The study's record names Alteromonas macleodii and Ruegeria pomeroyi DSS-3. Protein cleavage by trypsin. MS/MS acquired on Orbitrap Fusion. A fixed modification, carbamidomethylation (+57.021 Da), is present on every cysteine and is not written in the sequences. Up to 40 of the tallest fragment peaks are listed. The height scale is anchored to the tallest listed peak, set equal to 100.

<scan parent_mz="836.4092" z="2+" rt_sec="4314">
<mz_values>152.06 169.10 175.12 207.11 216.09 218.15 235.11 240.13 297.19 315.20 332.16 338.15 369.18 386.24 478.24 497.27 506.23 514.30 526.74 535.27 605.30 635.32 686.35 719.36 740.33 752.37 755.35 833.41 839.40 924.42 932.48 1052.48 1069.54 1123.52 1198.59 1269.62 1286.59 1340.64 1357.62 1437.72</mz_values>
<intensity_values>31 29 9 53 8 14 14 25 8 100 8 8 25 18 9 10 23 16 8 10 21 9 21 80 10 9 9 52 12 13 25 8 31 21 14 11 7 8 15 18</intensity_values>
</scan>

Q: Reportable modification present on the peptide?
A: None to report.

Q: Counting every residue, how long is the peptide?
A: 16 residues.

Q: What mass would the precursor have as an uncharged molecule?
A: 1670.804 Da; that is (m/z − 1.00728) times 2.

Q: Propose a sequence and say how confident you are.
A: SFPAAEHVFGDQAPAK (0.99)

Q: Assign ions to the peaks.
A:
mz,ion
169.10,PA internal
207.11,a2
218.15,y2
235.11,b2
240.13,PAA internal
297.19,y3-H2O
315.20,y3
332.16,b3
338.15,AEH internal
369.18,PAAE internal
386.24,y4
497.27,y5-NH3
506.23,PAAEH internal
514.30,y5
535.27,y10^2+
605.30,PAAEHV internal
635.32,y12^2+
686.35,y7
719.36,y14^2+
740.33,b7
833.41,y8
839.40,b8
932.48,y9
1069.54,y10
1198.59,y11
1269.62,y12
1286.59,b12
1357.62,b13
1437.72,y14